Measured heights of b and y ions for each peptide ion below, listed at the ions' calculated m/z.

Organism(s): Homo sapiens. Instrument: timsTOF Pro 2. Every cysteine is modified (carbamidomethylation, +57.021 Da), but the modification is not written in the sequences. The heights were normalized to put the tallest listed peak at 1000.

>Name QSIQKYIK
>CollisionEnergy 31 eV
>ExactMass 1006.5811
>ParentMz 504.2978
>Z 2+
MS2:
216.098 176 = b2
260.197 162 = y2
329.182 579 = b3
423.260 1000 = y3
457.241 83 = b4
551.355 721 = y4
585.336 45 = b5
679.414 427 = y5
748.399 210 = b6
792.498 90 = y6
861.483 34 = b7
879.530 148 = y7
//

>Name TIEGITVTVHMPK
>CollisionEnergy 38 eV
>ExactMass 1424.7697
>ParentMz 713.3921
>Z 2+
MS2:
244.166 348 = y2
344.182 783 = b3
375.206 826 = y3
401.203 1000 = b4
512.265 797 = y4
611.333 855 = y5
712.381 725 = y6
811.449 638 = y7
912.497 652 = y8
914.519 290 = b9
1025.581 464 = y9
1051.578 493 = b10
1082.603 710 = y10
1182.619 304 = b11
1211.645 855 = y11
//

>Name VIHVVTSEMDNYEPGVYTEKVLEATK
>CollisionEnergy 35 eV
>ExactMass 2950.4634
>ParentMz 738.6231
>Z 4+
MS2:
319.198 63 = y3
325.205 500 = b6++
350.219 424 = b3
448.240 304 = y4
449.287 576 = b4
498.763 342 = b9++
509.793 184 = y9++
548.355 335 = b5
556.276 316 = b10++
561.324 165 = y5
591.324 285 = y10++
613.298 234 = b11++
640.858 184 = y11++
649.403 63 = b6
660.393 146 = y6
669.369 456 = y12++
694.829 329 = b12++
717.896 1000 = y13++
736.435 342 = b7
782.417 260 = y14++
788.488 82 = y7
863.949 228 = y15++
865.478 152 = b8
917.530 146 = y8
920.970 70 = y16++
978.483 133 = y17++
996.518 392 = b9
1017.977 63 = b18++
1018.578 63 = y9
1044.004 222 = y18++
1111.545 291 = b10
1181.641 291 = y10
1225.588 177 = b11
1434.784 76 = y13
1517.694 171 = b13
//

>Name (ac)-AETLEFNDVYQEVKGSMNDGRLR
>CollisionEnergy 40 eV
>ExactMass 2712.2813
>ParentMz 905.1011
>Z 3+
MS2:
243.098 562 = b2
288.203 193 = y2
308.680 88 = y5++
344.145 631 = b3
457.229 842 = b4
501.326 105 = y4
503.248 333 = y9++
567.296 219 = y10++
586.272 342 = b5
616.830 228 = y11++
681.351 509 = y12++
730.395 324 = y6
733.340 412 = b6
745.381 105 = y13++
826.912 807 = y14++
876.447 395 = y15++
933.960 447 = y16++
990.981 1000 = y17++
1049.475 290 = b18++
1061.479 88 = b9
1064.516 649 = y18++
1129.037 790 = y19++
1133.584 474 = y10
1185.579 377 = y20++
1236.103 395 = y21++
1300.624 96 = y22++
1361.695 219 = y12
//

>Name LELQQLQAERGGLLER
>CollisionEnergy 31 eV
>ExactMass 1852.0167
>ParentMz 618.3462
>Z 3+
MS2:
243.134 718 = b2
356.218 329 = b3
417.246 294 = y3
465.262 247 = y8++
500.780 577 = y9++
564.810 1000 = y10++
612.335 341 = b5
621.352 812 = y11++
644.373 612 = y6
685.381 694 = y12++
725.419 435 = b6
749.410 706 = y13++
805.952 812 = y14++
870.474 247 = y15++
929.516 318 = y8
//

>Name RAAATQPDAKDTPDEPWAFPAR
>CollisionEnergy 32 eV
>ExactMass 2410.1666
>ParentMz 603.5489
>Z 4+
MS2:
370.220 215 = b4
490.277 108 = y4
561.314 1000 = y5
599.326 602 = b6
747.394 108 = y6
765.373 419 = y13++
811.406 613 = b8
844.446 280 = y7
882.443 581 = b9
//

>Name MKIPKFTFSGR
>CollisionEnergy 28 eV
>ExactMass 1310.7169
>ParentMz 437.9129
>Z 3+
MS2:
260.143 310 = b2
319.172 241 = y3
373.225 241 = b6++
373.227 241 = b3
466.241 540 = y4
470.256 575 = y8++
567.289 1000 = y5
714.357 736 = y6
842.452 322 = y7
939.505 115 = y8
1052.589 115 = y9
//

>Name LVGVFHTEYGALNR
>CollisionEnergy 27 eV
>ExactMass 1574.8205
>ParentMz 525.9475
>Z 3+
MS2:
175.119 304 = y1
270.181 342 = b3
442.237 127 = b8++
516.318 557 = b5
530.305 570 = y5
530.762 329 = y9++
604.296 456 = y10++
682.341 583 = y12++
693.368 279 = y6
731.875 127 = y13++
754.425 544 = b7
822.410 342 = y7
923.458 1000 = y8
1060.517 380 = y9
//

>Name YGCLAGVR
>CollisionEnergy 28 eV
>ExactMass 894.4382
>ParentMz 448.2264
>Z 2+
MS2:
331.209 171 = y3
402.246 1000 = y4
515.330 557 = y5
675.361 414 = y6
732.382 521 = y7
//